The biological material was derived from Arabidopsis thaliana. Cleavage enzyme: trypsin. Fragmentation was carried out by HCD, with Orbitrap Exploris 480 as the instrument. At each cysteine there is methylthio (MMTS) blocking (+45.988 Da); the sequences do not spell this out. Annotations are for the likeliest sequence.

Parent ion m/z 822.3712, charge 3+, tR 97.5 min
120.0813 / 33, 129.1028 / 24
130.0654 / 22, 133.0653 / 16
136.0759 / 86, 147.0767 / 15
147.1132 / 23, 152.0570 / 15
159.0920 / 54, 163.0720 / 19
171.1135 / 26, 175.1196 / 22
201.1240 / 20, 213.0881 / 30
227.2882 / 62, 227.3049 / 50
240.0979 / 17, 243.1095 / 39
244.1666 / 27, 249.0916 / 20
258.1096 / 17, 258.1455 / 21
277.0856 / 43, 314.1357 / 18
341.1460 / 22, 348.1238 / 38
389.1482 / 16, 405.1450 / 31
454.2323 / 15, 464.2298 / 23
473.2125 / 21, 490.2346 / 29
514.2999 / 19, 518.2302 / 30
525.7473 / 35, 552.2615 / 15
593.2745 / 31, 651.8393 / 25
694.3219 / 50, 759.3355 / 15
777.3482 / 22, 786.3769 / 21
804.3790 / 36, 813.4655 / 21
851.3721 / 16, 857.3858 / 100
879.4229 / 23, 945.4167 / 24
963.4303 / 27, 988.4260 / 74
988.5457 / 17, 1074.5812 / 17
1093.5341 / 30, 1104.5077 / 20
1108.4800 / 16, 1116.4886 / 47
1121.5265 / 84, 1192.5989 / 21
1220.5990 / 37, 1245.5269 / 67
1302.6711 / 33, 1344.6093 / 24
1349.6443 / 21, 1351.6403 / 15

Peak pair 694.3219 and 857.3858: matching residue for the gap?
The spacing comes out at 163.0639. That corresponds to tyrosine (Y), residue mass 163.0633.

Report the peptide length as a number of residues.
It has 21 residues.

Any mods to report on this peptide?
Modifications to report: none.

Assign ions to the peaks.
175.1196 y1, 464.2298 y4, 593.2745 y5, 694.3219 y6, 857.3858 y7, 988.4260 y8, 1116.4886 y9, 1245.5269 y10, 1344.6093 y11, 879.4229 b7, 525.7473 b9^2, 1121.5265 b10, 1220.5990 b11, 1349.6443 b12, 1104.5077 b10-NH3, 552.2615 b10-H2O^2, 1093.5341 a10, 1192.5989 a11, 243.1095 int(NGA), 389.1482 int(EQM), 136.0759 imm(Y)

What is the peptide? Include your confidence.
1. EYRDTTLNGAVEQMYTEMASR: 99%

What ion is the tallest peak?
Identity of m/z 857.3858: y7 - the last 7 residues (YTEMASR), charge 1+.

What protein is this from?
Large ribosomal subunit protein eL20y (RPL18AB, P51418), residues 95 to 115; it is shared, with other genes numbering 5.

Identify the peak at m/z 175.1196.
You are looking at y1 at m/z 175.1196, which corresponds to the last residue (R), charge 1+.